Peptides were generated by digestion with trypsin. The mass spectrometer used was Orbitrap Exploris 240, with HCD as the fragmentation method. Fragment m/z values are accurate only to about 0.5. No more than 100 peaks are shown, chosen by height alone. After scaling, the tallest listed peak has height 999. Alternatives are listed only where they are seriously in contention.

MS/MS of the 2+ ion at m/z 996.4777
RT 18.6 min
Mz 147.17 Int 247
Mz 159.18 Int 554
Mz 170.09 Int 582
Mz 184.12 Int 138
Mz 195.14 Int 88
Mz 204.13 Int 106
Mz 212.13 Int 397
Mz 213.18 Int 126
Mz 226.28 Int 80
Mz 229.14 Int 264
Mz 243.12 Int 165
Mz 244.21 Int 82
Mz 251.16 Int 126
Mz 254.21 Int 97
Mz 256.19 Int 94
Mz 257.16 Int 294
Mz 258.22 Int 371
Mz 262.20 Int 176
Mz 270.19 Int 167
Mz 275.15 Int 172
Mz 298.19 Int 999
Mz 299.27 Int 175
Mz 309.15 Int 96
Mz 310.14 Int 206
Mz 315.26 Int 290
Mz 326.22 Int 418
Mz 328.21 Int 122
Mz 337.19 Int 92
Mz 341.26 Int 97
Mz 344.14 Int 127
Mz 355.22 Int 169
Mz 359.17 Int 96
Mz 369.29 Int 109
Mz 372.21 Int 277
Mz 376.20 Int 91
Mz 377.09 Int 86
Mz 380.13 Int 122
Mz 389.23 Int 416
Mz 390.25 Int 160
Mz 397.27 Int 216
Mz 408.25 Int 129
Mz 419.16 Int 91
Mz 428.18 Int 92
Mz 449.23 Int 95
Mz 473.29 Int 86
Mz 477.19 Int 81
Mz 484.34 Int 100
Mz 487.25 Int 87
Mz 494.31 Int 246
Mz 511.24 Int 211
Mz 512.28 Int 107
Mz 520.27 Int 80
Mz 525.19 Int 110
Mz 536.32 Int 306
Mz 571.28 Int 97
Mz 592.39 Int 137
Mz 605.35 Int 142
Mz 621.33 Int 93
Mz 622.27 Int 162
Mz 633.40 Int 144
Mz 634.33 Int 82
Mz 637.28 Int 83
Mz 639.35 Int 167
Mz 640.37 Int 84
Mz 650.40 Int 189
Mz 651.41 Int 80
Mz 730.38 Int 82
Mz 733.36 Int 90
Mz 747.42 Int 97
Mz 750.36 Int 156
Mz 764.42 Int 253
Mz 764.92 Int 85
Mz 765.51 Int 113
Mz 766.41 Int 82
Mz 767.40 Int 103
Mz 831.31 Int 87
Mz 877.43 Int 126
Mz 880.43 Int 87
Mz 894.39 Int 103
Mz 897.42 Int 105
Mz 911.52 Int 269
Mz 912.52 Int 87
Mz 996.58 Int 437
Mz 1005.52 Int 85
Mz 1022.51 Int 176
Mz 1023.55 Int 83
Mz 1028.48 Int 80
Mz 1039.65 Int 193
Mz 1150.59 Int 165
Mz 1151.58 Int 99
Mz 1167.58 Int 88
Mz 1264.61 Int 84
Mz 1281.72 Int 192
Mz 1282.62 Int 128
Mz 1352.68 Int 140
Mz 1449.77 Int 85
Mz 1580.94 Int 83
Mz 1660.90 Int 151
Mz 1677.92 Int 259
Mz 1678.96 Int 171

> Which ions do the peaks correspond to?
147.17: y1, 257.16: y2-H2O, 258.22: y2-NH3, 275.15: y2, 298.19: b2-NH3, 315.26: b2, 372.21: y3-NH3, 389.23: y3, 520.27: y8^2, 536.32: y4, 633.40: y5-NH3, 640.37: b5, 650.40: y5, 651.41: y5 13C, 747.42: y6-NH3, 764.42: y6, 911.52: y7, 912.52: y7 13C, 1022.51: y8-NH3, 1023.55: y8-NH3 13C, 1039.65: y8, 1150.59: y9-NH3, 1151.58: y9-NH3 13C, 1167.58: y9, 1264.61: y10-NH3, 1281.72: y10, 1282.62: y10 13C, 1352.68: y11, 1449.77: y12-NH3, 1580.94: y13, 1677.92: y14, 1678.96: y14 13C

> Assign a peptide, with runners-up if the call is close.
WKPNNANQQFNNFNQK
Chance of being right: 0.99